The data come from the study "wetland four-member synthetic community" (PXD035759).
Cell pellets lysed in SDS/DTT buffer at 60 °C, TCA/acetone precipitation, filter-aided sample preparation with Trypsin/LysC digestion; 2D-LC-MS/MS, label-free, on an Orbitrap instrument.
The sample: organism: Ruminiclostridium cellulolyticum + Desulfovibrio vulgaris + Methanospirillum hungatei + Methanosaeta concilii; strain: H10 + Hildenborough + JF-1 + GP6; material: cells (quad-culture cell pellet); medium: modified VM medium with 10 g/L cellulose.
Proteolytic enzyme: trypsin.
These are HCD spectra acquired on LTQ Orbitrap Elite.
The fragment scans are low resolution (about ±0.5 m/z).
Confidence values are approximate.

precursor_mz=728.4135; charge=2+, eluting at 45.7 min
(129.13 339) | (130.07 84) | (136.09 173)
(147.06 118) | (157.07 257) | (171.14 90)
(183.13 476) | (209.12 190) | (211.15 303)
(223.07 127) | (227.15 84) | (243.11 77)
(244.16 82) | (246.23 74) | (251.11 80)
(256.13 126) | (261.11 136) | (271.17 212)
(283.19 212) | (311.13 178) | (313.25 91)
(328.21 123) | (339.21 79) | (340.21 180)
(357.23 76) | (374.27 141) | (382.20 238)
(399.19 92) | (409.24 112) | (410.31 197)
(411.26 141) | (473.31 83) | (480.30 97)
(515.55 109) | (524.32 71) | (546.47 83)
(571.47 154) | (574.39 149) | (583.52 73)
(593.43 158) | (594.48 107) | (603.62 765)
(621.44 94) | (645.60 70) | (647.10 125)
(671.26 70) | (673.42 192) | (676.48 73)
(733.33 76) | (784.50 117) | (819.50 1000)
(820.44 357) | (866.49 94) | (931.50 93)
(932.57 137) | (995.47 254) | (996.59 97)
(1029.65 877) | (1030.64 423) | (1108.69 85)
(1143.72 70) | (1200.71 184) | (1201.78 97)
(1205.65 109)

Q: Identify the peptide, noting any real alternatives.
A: GVVGNPIPELAYVK
Probability correct: 99%

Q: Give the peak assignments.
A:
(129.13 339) [a2] | (130.07 84) [n/a] | (136.09 173) [imm(Y)]
(147.06 118) [y1] | (157.07 257) [b2] | (171.14 90) [n/a]
(183.13 476) [n/a] | (209.12 190) [n/a] | (211.15 303) [n/a]
(223.07 127) [n/a] | (227.15 84) [n/a] | (243.11 77) [n/a]
(244.16 82) [n/a] | (246.23 74) [y2] | (251.11 80) [n/a]
(256.13 126) [b3] | (261.11 136) [n/a] | (271.17 212) [n/a]
(283.19 212) [n/a] | (311.13 178) [n/a] | (313.25 91) [b4]
(328.21 123) [n/a] | (339.21 79) [n/a] | (340.21 180) [n/a]
(357.23 76) [n/a] | (374.27 141) [n/a] | (382.20 238) [n/a]
(399.19 92) [a5] | (409.24 112) [y3 or b5-H2O] | (410.31 197) [b5-NH3 or y7 2+]
(411.26 141) [n/a] | (473.31 83) [n/a] | (480.30 97) [y4]
(515.55 109) [y9 2+] | (524.32 71) [b6] | (546.47 83) [n/a]
(571.47 154) [n/a] | (574.39 149) [n/a] | (583.52 73) [n/a]
(593.43 158) [y5] | (594.48 107) [n/a] | (603.62 765) [n/a]
(621.44 94) [n/a] | (645.60 70) [n/a] | (647.10 125) [n/a]
(671.26 70) [n/a] | (673.42 192) [n/a] | (676.48 73) [n/a]
(733.33 76) [n/a] | (784.50 117) [n/a] | (819.50 1000) [y7]
(820.44 357) [y7 M+1] | (866.49 94) [n/a] | (931.50 93) [n/a]
(932.57 137) [y8] | (995.47 254) [n/a] | (996.59 97) [n/a]
(1029.65 877) [y9] | (1030.64 423) [y9 M+1] | (1108.69 85) [n/a]
(1143.72 70) [y10] | (1200.71 184) [y11] | (1201.78 97) [y11 M+1]
(1205.65 109) [n/a]

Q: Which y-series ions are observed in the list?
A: y1, y2, y4, y5, y7, y8, y9, y10 and y11.

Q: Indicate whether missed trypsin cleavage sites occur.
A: Count: 0.

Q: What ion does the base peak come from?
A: The ion at m/z 819.50 is y7, corresponding to the last 7 residues (PELAYVK), charge 1+.